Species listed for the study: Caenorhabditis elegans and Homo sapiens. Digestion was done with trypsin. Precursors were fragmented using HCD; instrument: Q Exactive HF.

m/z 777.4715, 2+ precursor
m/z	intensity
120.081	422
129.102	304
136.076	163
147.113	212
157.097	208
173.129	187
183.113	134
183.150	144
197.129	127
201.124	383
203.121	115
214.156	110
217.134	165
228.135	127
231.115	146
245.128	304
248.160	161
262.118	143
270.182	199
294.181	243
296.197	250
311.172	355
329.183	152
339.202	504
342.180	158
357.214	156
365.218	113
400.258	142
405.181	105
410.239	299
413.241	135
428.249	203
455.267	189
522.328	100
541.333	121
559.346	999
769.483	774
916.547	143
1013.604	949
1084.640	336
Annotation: y(1) (147.113) | y(2) (248.160) | y(5) (559.346) | y(7) (769.483) | y(8) (916.547) | y(9) (1013.604) | y(10) (1084.640) | b(2) (157.097) | b(3) (270.182) | b(4) (357.214) | b(6) (541.333) | b(4)-H2O (339.202) | a(2) (129.102) | int IS-CO (173.129) | int IS-H2O (183.113) | int IS (201.124) | int PF-CO (217.134) | int PF (245.128) | int PFP (342.180) | int PTIT (413.241) | int PFPL (455.267) | int PLPTI (522.328) | F immonium (120.081)
Call: GVISLAPFPLPTITK
How sure: firm, 99%
Mods: none
Formula: C75H124N16O19
Matched intensity: 71%
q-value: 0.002
Source protein: Atypical kinase coq-8, mitochondrial (coq-8, Q18486)
Taxon: Caenorhabditis elegans
Observed mass: 1552.928 Da
Stretches of unproven order: G1-V2, P9-L10, P11-I13